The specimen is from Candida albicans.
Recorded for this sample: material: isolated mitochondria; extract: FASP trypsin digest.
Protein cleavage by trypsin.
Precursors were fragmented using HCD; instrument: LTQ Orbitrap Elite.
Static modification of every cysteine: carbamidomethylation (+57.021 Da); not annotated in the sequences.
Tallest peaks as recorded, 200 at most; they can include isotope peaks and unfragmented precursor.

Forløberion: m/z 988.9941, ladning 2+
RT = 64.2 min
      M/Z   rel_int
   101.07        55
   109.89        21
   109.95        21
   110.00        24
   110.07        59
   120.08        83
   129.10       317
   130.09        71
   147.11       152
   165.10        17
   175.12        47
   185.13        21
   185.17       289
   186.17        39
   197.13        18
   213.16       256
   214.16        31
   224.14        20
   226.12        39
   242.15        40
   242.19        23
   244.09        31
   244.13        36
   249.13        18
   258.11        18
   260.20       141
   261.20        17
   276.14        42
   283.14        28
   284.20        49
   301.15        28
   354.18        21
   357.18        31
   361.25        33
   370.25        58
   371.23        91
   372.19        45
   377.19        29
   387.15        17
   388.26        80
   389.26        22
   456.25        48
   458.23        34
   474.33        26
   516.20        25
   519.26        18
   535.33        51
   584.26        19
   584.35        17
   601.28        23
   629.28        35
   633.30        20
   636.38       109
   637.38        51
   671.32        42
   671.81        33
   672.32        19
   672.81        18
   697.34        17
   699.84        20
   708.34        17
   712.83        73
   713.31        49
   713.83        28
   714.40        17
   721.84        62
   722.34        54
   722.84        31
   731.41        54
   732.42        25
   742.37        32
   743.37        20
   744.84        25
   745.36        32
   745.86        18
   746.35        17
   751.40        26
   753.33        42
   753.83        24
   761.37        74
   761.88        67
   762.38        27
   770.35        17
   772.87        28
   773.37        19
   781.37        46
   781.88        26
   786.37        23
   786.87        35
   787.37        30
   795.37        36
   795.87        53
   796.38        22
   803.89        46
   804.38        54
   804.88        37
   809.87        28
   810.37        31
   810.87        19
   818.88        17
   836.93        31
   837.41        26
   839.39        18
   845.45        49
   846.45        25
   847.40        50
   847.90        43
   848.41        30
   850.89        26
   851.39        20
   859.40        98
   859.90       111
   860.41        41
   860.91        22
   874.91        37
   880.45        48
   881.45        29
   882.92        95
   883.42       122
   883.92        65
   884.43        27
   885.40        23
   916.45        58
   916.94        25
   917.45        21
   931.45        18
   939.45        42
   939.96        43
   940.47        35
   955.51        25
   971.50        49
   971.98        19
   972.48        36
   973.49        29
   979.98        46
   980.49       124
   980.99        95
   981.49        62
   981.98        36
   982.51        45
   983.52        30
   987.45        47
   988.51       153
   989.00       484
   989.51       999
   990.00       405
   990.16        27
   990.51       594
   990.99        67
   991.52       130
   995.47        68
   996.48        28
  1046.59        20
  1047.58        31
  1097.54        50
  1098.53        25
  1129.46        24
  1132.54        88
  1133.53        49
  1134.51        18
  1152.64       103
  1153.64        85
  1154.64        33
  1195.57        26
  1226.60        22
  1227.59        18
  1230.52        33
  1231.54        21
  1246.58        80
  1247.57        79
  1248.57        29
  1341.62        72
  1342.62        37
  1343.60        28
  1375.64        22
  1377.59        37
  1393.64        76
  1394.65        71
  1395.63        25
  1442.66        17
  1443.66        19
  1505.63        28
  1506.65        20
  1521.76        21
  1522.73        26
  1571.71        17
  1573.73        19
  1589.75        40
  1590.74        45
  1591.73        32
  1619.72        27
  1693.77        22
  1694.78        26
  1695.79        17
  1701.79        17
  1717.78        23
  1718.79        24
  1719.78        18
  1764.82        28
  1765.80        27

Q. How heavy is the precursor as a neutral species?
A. Computed: 1975.974 Da. Method: (m/z − 1.00728) × 2.

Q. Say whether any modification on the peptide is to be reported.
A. No modification to report.

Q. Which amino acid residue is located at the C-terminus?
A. Lysine, K.

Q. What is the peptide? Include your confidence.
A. VLAGDKFNHDEDTFQLK (near certain, 99%)

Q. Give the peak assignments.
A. imm. Q 101.07, imm. H 110.07, imm. F 120.08, y1-H2O 129.10, y1-NH3 130.09, y1 147.11, internal LA 185.13, a2 185.17, a2+i 186.17, b2 213.16, b2+i 214.16, internal QL 242.15, y2-H2O 242.19, internal AGD 244.09, internal DK 244.13, internal TF 249.13, y2 260.20, y2+i 261.20, internal FQ 276.14, b3 284.20, internal GDK 301.15, internal LAGD 357.18, y3-H2O 370.25, y3-NH3 371.23, internal AGDK 372.19, internal TFQ 377.19, y3 388.26, y3+i 389.26, b5 456.25, y4 535.33, b6 584.35, y5 636.38, y5+i 637.38, b12(2+) 671.32, y11(2+) 697.34, b13-H2O(2+) 712.83, b13-NH3(2+) 713.31, b13(2+) 721.84, b13(2+)+i 722.34, b13(2+)+2i 722.84, b7 731.41, b7+i 732.42, y6 751.40, y12(2+) 761.37, y12(2+)+i 761.88, y12(2+)+2i 762.38, b14-H2O(2+) 786.37, b14-NH3(2+) 786.87, b14-NH3(2+)+i 787.37, b14(2+) 795.37, b14(2+)+i 795.87, b14(2+)+2i 796.38, y13-NH3(2+) 810.37, y13-NH3(2+)+i 810.87, y13(2+) 818.88, b8 845.45, b8+i 846.45, y14(2+) 847.40, y14(2+)+i 847.90, y14(2+)+2i 848.41, b15-NH3(2+) 850.89, b15-NH3(2+)+i 851.39, b15(2+) 859.40, b15(2+)+i 859.90, b15(2+)+2i 860.41, b15(2+)+3i 860.91, y7 880.45, y7+i 881.45, y15(2+) 882.92, y15(2+)+i 883.42, y15(2+)+2i 883.92, y15(2+)+3i 884.43, y16(2+) 939.45, y16(2+)+i 939.96, y16(2+)+2i 940.47, prec-H2O(2+) 979.98, prec-NH3(2+) 980.49, prec-NH3(2+)+i 980.99, prec-NH3(2+)+2i 981.49, b9 982.51, b9+i 983.52, prec(2+) 989.00, y8 995.47, y8+i 996.48, b10 1097.54, y9 1132.54, y9+i 1133.53, b11 1226.60, b11+i 1227.59, y10 1246.58, y10+i 1247.57, y10+2i 1248.57, b12 1341.62, b12+i 1342.62, y11-H2O 1375.64, y11 1393.64, y11+i 1394.65, b13 1442.66, b13+i 1443.66, y12 1521.76, b14-H2O 1571.71, b14 1589.75, y13-NH3 1619.72, y14 1693.77, y14+i 1694.78, y14+2i 1695.79, b15 1717.78, b15+i 1718.79, y15 1764.82

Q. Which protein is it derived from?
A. Small ribosomal subunit protein mS35 (CAALFM_C103280WA, Q5AI30), residues 201 to 217.

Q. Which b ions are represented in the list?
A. b2, b3, b5, b6, b7, b8, b9, b10, b11, b12, b13, b14 and b15.